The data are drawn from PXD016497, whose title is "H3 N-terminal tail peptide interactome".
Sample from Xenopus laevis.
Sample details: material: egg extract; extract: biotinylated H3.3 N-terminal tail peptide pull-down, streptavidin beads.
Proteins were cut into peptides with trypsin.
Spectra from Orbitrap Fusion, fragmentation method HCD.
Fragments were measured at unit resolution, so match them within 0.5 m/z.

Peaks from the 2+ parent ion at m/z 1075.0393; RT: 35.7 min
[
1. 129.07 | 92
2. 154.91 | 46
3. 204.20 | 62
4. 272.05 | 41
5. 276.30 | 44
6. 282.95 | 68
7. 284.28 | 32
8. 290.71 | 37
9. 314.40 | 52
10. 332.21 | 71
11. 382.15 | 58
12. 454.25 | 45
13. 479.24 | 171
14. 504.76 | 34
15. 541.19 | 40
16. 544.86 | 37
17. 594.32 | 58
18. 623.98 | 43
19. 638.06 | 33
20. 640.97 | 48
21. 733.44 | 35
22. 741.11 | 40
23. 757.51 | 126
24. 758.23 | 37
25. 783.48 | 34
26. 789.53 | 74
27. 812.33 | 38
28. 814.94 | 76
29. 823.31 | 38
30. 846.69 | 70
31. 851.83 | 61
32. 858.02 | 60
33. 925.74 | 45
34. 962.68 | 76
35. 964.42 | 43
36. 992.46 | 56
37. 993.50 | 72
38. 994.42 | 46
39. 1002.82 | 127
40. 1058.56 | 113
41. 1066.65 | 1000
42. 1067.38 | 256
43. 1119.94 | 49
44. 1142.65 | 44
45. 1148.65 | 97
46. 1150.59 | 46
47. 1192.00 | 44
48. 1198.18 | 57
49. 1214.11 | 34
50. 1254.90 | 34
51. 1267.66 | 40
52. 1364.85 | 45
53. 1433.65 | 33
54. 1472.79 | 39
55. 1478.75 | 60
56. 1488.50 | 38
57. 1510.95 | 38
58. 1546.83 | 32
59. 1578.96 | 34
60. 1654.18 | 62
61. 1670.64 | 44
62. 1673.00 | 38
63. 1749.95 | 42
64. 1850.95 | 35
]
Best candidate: QATVGDVNTDRPGMLDFKGK [99%]
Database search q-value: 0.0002
Precursor neutral mass: 2148.064 Da
Annotation: 204.20 -> y2 | 332.21 -> y3 | 479.24 -> y4 | 594.32 -> y5 | 992.46 -> y9 | 1148.65 -> y10 | 1478.75 -> y13 | 789.53 -> y14++ | 1749.95 -> y16 | 1670.64 -> b16 | 129.07 -> y1-H2O | 382.15 -> b4-H2O | 757.51 -> a8